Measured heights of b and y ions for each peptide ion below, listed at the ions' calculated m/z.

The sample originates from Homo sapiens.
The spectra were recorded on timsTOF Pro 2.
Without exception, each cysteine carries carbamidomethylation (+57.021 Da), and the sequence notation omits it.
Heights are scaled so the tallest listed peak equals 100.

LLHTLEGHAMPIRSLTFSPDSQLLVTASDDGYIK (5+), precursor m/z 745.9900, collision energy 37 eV
364.2343,56 [b3] 423.2602,22 [y3] 480.2816,53 [y4] 485.2298,39 [y9^2] 486.7667,53 [b9^2] 552.2869,33 [b10^2] 578.3661,48 [b5] 595.3086,51 [y5]
657.3553,25 [b12^2] 707.4086,29 [b6] 710.3356,13 [y6] 778.9219,43 [b14^2] 797.3676,73 [y7] 868.4047,17 [y8] 885.9878,27 [b16^2] 901.4890,6 [b8]
959.5220,23 [b17^2] 969.4524,100 [y9] 1003.0380,37 [b18^2] 1068.5208,51 [y10] 1103.5667,8 [b10] 1109.0779,3 [b20^2] 1152.5939,21 [b21^2] 1181.6049,15 [y11]
1200.6194,24 [b11] 1216.6232,21 [b22^2] 1273.1652,25 [b23^2] 1294.6890,17 [y12]

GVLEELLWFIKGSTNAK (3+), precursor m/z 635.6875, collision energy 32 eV
399.2238,32 [b4] 576.3140,48 [y10^2] 577.2940,41 [y6] 632.8561,54 [y11^2] 689.3981,100 [y12^2] 705.3890,54 [y7] 753.9194,36 [y13^2] 754.4345,28 [b7]
818.4407,48 [y14^2] 818.4730,33 [y8] 874.9827,33 [y15^2] 940.5139,13 [b8] 965.5414,29 [y9] 1151.6207,11 [y10]

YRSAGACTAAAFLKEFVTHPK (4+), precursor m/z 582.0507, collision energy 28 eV
244.1656,22 [y2] 303.6534,35 [b6^2] 364.7081,3 [y6^2] 381.2245,24 [y3] 383.6687,32 [b7^2] 434.1925,38 [b8^2] 469.7111,37 [b9^2] 478.2408,25 [b4]
482.2722,4 [y4] 493.2769,38 [y8^2] 505.2296,74 [b10^2] 535.2623,46 [b5] 549.8190,28 [y9^2] 581.3406,19 [y5] 606.2994,59 [b6] 614.2824,32 [b12^2]
623.3531,54 [y10^2] 658.8717,37 [y11^2] 670.8244,8 [b13^2] 694.3903,79 [y12^2] 728.4090,19 [y6] 729.9088,42 [y13^2] 766.3301,16 [b7] 780.4327,100 [y14^2]
799.3932,42 [b15^2] 857.4516,36 [y7] 860.4480,25 [y15^2] 867.3777,40 [b8] 895.9666,27 [y16^2] 938.4149,24 [b9] 985.5466,16 [y8] 1098.6306,7 [y9]
1387.7732,11 [y12]

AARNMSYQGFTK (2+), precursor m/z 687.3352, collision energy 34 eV
248.1605,71 [y2] 452.2504,66 [y4] 580.3090,66 [y5] 631.2980,57 [b6] 794.3614,30 [b7] 830.4043,36 [y7] 922.4200,29 [b8] 979.4414,14 [b9]
1227.5575,100 [b11]

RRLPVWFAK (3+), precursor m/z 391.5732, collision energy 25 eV
311.7110,71 [b5^2] 365.2183,10 [y3] 404.7507,34 [b6^2] 478.2849,100 [b7^2] 513.8034,47 [b8^2] 523.3463,26 [b4] 551.2977,46 [y4] 622.4147,24 [b5]
650.3661,34 [y5] 747.4188,27 [y6] 808.4941,24 [b6]

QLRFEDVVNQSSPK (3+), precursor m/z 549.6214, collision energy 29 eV
242.1499,41 [b2] 244.1656,42 [y2] 331.1976,38 [y3] 380.2034,28 [y7^2] 395.1981,40 [b6^2] 398.2510,36 [b3] 418.2296,35 [y4] 429.7376,26 [y8^2]
444.7323,38 [b7^2] 546.2882,29 [y5] 551.2880,41 [b9^2] 658.8333,58 [b11^2] 660.3311,100 [y6] 674.3621,23 [b5] 703.3572,35 [y12^2] 759.3995,70 [y7]
759.8992,37 [y13^2] 789.3890,39 [b6] 858.4680,29 [y8] 888.4574,79 [b7] 973.4949,12 [y9] 987.5258,31 [b8] 1102.5375,8 [y10]

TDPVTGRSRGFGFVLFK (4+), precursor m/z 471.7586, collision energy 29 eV
294.1812,100 [y2] 327.2047,25 [y5^2] 407.2653,25 [y3] 413.2031,37 [b4] 506.3337,35 [y4] 587.8018,52 [b11^2] 657.3775,33 [y11^2] 689.8467,58 [b13^2]
736.4120,55 [y13^2] 739.3810,4 [b14^2] 795.9230,28 [b15^2]

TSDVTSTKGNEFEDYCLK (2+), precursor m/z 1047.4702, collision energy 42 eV
504.2300,64 [b5] 583.2908,87 [y4] 698.3178,66 [y5] 820.4047,42 [b8] 827.3604,100 [y6] 1274.5358,62 [y10]

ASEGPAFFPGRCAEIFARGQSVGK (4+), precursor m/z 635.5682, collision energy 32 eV
345.1405,33 [b4] 390.2347,30 [y4] 475.2643,100 [y9^2] 513.2303,29 [b6] 531.8063,45 [y10^2] 575.3148,41 [y6] 660.2988,11 [b7] 731.4159,38 [y7]
739.3301,12 [b14^2] 802.4530,38 [y8] 807.3672,31 [b8] 866.9492,6 [y16^2] 904.4199,20 [b9] 940.4834,52 [y17^2] 949.5214,26 [y9] 1014.0176,52 [y18^2]
1049.5361,93 [y19^2] 1062.6055,34 [y10] 1098.0626,58 [y20^2]